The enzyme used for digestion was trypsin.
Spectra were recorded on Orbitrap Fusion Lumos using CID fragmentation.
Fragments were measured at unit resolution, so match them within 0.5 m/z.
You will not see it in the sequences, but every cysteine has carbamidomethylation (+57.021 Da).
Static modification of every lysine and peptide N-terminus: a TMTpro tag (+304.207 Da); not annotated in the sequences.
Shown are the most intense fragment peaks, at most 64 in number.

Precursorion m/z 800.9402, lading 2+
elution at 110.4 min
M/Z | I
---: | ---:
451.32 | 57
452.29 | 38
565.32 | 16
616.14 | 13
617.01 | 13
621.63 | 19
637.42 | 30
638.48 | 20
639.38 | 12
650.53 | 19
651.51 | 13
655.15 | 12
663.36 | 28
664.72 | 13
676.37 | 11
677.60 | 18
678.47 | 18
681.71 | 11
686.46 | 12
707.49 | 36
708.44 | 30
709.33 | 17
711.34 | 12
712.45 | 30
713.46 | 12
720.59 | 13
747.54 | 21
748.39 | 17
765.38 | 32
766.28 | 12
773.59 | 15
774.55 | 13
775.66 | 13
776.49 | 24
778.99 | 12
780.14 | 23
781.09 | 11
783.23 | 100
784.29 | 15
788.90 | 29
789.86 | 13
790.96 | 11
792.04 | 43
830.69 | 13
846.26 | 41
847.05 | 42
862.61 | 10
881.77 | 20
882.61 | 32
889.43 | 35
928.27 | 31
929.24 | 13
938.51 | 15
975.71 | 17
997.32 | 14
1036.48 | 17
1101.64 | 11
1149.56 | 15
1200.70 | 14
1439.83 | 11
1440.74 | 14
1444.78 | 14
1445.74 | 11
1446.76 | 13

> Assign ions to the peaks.
663.36 is y5, 889.43 is y7, 1036.48 is y8, 1149.56 is y9, 565.32 is b2, 712.45 is b3, 938.51 is b5, 1101.64 is b6, 1200.70 is b7, 792.04 is parent-18^2, 713.46 is b3 13C

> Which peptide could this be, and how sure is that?
* FLFPEYVPER [near certain, 99%]

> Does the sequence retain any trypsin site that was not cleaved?
None were missed.